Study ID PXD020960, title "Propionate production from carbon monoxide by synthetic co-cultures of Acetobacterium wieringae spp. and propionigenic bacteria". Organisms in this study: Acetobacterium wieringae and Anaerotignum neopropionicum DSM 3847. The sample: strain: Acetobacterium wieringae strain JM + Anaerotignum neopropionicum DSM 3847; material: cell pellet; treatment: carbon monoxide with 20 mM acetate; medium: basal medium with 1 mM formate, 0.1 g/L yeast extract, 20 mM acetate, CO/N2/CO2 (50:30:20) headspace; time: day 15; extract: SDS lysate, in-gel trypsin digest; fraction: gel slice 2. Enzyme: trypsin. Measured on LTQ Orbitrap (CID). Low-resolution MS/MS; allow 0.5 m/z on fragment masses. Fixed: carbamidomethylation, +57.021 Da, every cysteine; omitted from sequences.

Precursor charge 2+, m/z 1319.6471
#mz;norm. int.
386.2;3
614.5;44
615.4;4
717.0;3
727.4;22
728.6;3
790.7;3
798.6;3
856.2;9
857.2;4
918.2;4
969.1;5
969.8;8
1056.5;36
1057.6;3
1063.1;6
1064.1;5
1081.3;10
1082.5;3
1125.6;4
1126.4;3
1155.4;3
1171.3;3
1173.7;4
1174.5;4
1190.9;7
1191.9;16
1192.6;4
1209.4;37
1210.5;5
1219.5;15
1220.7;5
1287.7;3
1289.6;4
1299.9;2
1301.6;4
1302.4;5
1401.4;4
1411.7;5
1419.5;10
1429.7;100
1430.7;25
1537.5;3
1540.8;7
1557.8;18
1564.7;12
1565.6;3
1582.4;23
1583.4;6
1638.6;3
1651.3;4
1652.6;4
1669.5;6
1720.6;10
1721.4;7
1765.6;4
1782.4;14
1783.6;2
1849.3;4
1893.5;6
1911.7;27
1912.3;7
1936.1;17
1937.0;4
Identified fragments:
mz,ion
614.5,y5
727.4,y6
856.2,y7
969.8,y8
1056.5,y9
1219.5,y10
1429.7,y12
1557.8,y13
1720.6,y14
1936.1,y16
1125.6,y19++
918.2,b8
1081.3,b9
1209.4,b10
1419.5,b12
1582.4,b13
1669.5,b14
1782.4,b15
1911.7,b16
386.2,y3-H2O
1411.7,y12-H2O
1540.8,y13-NH3
1063.1,b9-H2O
1289.6,b11-NH3
1401.4,b12-H2O
1564.7,b13-H2O
1652.6,b14-NH3
1765.6,b15-NH3
615.4,y5 isotope
857.2,y7 isotope
1057.6,y9 isotope
1064.1,b9-H2O isotope
1082.5,b9 isotope
1210.5,b10 isotope
1220.7,y10 isotope
1430.7,y12 isotope
1583.4,b13 isotope
1721.4,y14 isotope
1783.6,b15 isotope
1937.0,y16 isotope
Best hit: LCDQGESQYQPLYSLELPIEQK (99%)
Modified residues: only the fixed ones
Calculated mass: 2637.2632 Da
Error: +6.2 ppm
Backbone bonds with an ion: 11 of 21
Protein match: Formate--tetrahydrofolate ligase (fhs_3, A0A1F2PFH9)
Observed mass: 2637.280 Da
Order not shown by the fragments: L1-D3, Q4-E6, S7-Q8, P11-L12, P18-K22